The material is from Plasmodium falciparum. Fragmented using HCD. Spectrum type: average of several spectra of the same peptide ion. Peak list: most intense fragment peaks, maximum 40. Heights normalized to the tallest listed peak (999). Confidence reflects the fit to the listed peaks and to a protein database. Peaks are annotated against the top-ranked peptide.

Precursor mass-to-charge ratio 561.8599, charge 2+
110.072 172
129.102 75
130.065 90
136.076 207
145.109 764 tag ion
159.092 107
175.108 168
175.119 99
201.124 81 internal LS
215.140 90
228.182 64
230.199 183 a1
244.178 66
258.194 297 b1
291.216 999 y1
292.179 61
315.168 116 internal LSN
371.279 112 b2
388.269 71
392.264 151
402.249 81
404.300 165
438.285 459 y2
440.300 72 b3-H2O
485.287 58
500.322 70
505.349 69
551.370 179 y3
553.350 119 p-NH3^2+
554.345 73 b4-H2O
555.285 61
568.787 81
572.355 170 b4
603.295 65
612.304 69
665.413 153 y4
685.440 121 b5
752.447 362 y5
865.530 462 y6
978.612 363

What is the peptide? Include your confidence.
[iTRAQ4plex]-ILSNLFK[iTRAQ4plex], probability 99%